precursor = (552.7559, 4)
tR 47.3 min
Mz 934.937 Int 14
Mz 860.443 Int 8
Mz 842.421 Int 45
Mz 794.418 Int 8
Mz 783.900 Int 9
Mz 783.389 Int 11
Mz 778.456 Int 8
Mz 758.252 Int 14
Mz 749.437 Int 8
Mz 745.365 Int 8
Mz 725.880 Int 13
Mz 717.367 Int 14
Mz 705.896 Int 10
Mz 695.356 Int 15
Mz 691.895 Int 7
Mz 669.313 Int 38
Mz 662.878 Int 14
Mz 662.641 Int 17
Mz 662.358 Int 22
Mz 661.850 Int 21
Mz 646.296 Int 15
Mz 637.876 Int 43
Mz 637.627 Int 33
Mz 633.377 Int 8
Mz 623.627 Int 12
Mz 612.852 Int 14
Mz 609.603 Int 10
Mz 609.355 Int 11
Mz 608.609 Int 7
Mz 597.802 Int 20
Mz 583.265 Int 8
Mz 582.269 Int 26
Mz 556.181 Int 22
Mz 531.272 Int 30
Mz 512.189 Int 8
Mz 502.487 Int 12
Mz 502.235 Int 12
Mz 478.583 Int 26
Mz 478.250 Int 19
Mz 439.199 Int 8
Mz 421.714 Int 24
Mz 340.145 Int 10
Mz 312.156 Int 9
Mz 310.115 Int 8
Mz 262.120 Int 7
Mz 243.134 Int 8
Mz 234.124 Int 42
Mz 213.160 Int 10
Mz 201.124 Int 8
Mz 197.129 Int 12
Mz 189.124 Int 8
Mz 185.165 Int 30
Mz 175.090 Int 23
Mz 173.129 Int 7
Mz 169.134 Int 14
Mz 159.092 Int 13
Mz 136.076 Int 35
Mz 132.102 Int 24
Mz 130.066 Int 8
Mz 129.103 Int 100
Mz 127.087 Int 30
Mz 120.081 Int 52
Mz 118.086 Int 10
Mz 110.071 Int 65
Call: AMHGDMDQKERDVIMREF 0.99
PTMs: none
Precursor error: +1.0 ppm
Protein match: Eukaryotic initiation factor 4A-I (EIF4A1, P60842)
Neutral mass: 2206.994 Da
Interpreted peaks:
  582.269 y4+
  695.356 y5+
  794.418 y6+
  597.802 y9++
  661.850 y10++
  725.880 y11++
  783.389 y12++
  934.937 y15++
  623.627 y15+++
  669.313 y16+++
  502.235 y16++++
  340.145 b3+
  512.189 b5+
  758.252 b7+
  717.367 y11-NH3++
  175.090 a2+
  310.115 internal HGD
  110.071 immonium H
  120.081 immonium F
  502.487 y16++++ iso1
  662.358 y10++ iso1

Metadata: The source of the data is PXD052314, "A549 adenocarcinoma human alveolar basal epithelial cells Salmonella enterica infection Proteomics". The study covers Escherichia coli and Homo sapiens. Experimental condition: strain: A549; material: cells. There was no protease digestion in this experiment. Mass spectrometer Orbitrap Exploris 480, fragmentation HCD.